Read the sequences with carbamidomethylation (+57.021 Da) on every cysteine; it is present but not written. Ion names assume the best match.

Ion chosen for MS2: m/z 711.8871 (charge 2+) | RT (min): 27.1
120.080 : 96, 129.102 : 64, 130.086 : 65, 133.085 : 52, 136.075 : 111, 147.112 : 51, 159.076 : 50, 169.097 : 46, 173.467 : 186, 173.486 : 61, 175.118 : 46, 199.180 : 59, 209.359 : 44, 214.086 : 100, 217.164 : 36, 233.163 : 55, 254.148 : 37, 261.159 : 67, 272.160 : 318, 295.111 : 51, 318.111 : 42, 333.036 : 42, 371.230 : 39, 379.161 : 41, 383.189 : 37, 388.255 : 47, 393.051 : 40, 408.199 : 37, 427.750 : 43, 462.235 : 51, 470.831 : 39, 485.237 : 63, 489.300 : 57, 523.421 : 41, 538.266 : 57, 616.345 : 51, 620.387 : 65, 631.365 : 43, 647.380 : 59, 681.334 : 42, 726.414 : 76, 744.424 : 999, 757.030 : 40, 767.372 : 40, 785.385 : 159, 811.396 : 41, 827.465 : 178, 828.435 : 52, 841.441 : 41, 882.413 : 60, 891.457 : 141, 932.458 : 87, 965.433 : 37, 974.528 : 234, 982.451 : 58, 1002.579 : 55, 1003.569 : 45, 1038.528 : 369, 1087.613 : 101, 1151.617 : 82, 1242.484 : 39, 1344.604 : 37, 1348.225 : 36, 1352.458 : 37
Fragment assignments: y1 +K 147.112, y3 +QL 388.255, y4 +T 489.300, y7 +PGT 744.424, y8 +M[Oxidation] 891.457, y9 +F 1038.528, y10 +I 1151.617, b2 +TG 159.076, b3 +I 272.160, y1-18 129.102, y1-17 130.086, y3-17 371.230, y7-18 726.414, y8-64 827.465, y9-64 974.528, y10-64 1087.613, b3-18 254.148, internal IF-28 233.163, internal IF 261.159, internal FM[Oxidation] 295.111, internal PGTTQ 485.237, Imm-F 120.080
Rank 1: TGIIFM[Oxidation]PGTTQLK
How sure: 99%
Modified residues: oxidation on M6
Theoretical neutral mass: 1421.7588 Da
Explained intensity: 58%
Bond coverage: 8 of 12
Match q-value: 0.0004
Protein: Acyl-coenzyme A synthetase ACSM1, mitochondrial (Acsm1, Q91VA0)
Organism: Mus musculus
Neutral mass: 1421.760 Da

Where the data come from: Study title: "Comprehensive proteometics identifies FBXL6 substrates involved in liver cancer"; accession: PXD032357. Sample source (organism): Mus musculus. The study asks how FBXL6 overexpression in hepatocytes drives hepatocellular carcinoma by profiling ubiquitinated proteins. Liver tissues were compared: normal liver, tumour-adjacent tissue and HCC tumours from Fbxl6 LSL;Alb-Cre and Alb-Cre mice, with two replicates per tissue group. Experimental condition: material: liver tissue; health: normal tissue. The enzyme used for digestion was trypsin. Spectra from Orbitrap Fusion, fragmentation method HCD.